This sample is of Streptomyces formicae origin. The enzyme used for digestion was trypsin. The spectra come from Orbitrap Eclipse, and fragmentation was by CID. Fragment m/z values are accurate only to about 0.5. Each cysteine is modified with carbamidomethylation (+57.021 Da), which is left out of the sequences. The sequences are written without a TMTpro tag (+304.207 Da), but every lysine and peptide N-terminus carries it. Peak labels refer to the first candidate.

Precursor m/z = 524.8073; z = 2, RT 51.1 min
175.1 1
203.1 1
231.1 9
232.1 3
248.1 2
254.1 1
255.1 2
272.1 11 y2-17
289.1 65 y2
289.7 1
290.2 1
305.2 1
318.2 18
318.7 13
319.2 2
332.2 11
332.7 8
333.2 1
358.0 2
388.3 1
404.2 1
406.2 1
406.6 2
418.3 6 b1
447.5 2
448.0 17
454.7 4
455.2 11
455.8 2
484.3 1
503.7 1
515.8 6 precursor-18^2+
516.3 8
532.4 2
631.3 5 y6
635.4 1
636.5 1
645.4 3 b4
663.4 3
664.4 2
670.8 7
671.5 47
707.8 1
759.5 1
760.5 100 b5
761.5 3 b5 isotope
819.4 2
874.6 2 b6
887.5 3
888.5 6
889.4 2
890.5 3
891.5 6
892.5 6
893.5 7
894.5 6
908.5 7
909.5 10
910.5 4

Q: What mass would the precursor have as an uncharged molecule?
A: In daltons, 1047.600, from (m/z − 1.00728) × 2.

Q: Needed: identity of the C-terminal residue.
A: R = arginine.

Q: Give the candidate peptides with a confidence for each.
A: LGGIDNR
Reliability: 98%

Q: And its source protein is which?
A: Isocitrate dehydrogenase [NADP] (KY5_1371c, A0A291Q3V9), residues 649 to 655.

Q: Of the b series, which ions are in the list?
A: b1, b4, b5 and b6.

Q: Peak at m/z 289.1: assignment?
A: m/z 289.1 is y2: the last 2 residues (NR), charge 1+.

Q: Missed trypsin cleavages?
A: It has none.